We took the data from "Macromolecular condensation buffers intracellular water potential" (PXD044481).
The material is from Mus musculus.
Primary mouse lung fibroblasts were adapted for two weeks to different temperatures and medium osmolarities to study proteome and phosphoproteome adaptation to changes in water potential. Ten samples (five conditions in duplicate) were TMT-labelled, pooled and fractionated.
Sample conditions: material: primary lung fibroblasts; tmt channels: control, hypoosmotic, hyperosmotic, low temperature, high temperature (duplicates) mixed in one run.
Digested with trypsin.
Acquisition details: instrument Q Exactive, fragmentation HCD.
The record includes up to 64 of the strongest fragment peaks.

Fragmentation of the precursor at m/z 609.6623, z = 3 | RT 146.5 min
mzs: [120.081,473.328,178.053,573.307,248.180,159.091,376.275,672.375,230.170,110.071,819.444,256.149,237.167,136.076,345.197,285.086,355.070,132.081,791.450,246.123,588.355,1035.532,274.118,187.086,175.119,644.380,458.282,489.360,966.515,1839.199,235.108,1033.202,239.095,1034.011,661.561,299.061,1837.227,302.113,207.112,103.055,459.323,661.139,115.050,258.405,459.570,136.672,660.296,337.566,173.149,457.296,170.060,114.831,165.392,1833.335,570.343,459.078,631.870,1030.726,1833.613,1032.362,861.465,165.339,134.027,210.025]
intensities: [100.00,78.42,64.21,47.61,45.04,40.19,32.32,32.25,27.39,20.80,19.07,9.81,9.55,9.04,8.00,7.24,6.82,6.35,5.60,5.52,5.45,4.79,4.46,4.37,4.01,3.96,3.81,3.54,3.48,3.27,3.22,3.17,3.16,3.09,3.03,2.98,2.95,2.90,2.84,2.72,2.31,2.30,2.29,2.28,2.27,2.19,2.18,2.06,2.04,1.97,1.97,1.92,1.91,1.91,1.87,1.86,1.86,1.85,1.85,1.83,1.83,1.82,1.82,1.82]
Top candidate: [TMT6plex]-DLDVFFSWDPK[TMT6plex] (confidence 99%)
Formula: C82[13C]8H129N15[15N]2O23 | Error: -0.3 ppm | Share of listed intensity explained: 64% | Taxon: Mus musculus | Precursor neutral mass: 1825.965 Da | Order taken from the database: S7-W8
Ions assigned:
F immonium	120.081
W immonium	159.091
FS-CO internal	207.112
whole tag	230.170
FS internal	235.108
y2++	237.167
SW-CO internal	246.123
SW internal	274.118
WD internal	302.113
b1	345.197
y1	376.275
b2	458.282
y2	473.328
y3-H2O	570.343
b3	573.307
y3	588.355
a4	644.380
b4	672.375
a5	791.450
b5	819.444
y5	861.465
b6	966.515
b7-H2O	1035.532